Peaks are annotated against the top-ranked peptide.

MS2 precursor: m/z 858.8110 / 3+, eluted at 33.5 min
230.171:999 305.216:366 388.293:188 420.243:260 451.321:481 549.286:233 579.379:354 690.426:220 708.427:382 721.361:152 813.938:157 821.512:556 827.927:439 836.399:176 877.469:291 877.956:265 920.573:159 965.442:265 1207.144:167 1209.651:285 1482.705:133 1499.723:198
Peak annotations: 305.216 tag ion | 420.243 b1 | 451.321 y1 | 549.286 b2 | 579.379 y2 | 708.427 y3 | 821.512 y4 | 827.927 b9^2 | 836.399 b5 | 877.469 b10^2 | 920.573 y5 | 965.442 b6
Putative peptide: (+304.21)-DEASEEK(+304.21)EQVLEQK(+304.21)
Assignment confidence: high, 99%
Elemental formula: C92[13C]21H187N21[15N]6O39
Calculated monoisotopic mass: 2573.4006 Da
Error: +4.1 ppm
Explained intensity: 59%
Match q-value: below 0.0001
From protein: Microtubule-associated protein 1A (Map1a, Q9QYR6)
Position in protein: 1513-1526
Organism: Mus musculus
Precursor neutral mass: 2573.411 Da
Residues the ladder does not order: A3-E5, K7-Q9

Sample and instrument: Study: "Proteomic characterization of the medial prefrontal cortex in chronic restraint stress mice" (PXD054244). The origin of the sample is Mus musculus. Sample conditions: material: medial prefrontal cortex. The peptides come from proteins digested with trypsin. Instrument = Orbitrap Fusion Lumos.